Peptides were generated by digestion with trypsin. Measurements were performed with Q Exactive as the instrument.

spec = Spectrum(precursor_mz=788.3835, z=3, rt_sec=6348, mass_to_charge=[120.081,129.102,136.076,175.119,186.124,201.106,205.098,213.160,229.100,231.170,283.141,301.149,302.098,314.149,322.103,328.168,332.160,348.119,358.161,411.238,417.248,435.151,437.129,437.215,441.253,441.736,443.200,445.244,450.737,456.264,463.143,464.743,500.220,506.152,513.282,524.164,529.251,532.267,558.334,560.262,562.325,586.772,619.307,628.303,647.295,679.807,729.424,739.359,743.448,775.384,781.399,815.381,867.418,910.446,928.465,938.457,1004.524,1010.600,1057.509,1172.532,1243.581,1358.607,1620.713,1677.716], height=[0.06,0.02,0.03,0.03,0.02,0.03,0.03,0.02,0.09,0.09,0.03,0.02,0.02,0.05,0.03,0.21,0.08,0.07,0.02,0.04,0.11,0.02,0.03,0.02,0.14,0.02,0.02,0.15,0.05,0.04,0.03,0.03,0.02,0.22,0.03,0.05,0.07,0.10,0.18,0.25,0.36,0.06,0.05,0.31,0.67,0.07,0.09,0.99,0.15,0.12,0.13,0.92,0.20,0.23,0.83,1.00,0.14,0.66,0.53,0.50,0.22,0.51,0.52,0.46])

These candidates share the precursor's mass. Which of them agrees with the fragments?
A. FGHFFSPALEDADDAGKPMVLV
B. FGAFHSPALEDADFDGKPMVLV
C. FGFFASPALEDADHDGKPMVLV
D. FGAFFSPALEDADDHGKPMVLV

FGAFHSPALEDADFDGKPMVLV, listed as B.

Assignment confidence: 0.99
Peak assignments:
| m/z | ion |
|---|---|
| 120.081 | F immonium |
| 186.124 | int. GK |
| 201.106 | int. PM-CO |
| 205.098 | b2 |
| 213.160 | y2-H2O |
| 229.100 | int. PM |
| 231.170 | y2 |
| 301.149 | int. DGK |
| 302.098 | int. DAD |
| 328.168 | int. PMV |
| 358.161 | int. LED |
| 435.151 | int. DFDG |
| 441.253 | int. PMVL |
| 456.264 | int. KPMV |
| 464.743 | b9^2 |
| 529.251 | b10^2 |
| 532.267 | a5 |
| 558.334 | y5 |
| 560.262 | b5 |
| 586.772 | b11^2 |
| 647.295 | b6 |
| 679.807 | b13^2 |
| 739.359 | y21^3 |
| 743.448 | y7 |
| 815.381 | b8 |
| 910.446 | b9-H2O |
| 928.465 | b9 |
| 1057.509 | b10 |
| 1172.532 | b11 |
| 1243.581 | b12 |
| 1358.607 | b13 |
| 1620.713 | b15 |
| 1677.716 | b16 |